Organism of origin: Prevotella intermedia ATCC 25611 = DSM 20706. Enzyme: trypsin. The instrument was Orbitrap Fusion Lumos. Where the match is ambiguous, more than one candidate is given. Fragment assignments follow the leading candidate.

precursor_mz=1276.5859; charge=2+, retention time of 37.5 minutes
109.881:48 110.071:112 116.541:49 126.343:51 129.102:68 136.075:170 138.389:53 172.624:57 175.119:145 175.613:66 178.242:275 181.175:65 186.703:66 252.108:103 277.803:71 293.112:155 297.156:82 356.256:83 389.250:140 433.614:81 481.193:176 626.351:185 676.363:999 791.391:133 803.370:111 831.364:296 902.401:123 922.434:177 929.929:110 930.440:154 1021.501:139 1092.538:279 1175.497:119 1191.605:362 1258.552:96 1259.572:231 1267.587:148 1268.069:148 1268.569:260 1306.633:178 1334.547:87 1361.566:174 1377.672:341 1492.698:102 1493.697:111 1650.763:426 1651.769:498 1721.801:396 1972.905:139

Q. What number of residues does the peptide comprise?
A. 24 residues.

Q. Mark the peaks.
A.
676.363: y6
1651.769: y16 13C
1650.763: y16
1191.605: y11
1377.672: y13
1092.538: y10
1268.569: parent-NH3++ 13C
1306.633: y12
922.434: y8
1361.566: b13
136.075: imm. Y
293.112: int(YE)
1267.587: parent-H2O++
1268.069: parent-NH3++
175.119: y1
389.250: y3
1021.501: y9
791.391: y7
902.401: b8
1175.497: b11
110.071: imm. H
1493.697: y14 13C
252.108: int(NH)
1492.698: y14

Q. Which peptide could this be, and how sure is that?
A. ASYEVNHTGTDADVAVMDGTELTR [almost certain]

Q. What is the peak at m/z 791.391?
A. At m/z 791.391 the ion is y7, which denotes the last 7 residues (DGTELTR), charge 1+.

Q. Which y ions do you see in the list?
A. y1, y3, y6, y7, y8, y9, y10, y11, y12, y13, y14 and y16.

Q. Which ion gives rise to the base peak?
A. The ion y6 accounts for m/z 676.363: the last 6 residues (GTELTR), charge 1+.

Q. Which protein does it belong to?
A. Porin (CTM53_07345, A0AAJ3RUD1), residues 265 to 288.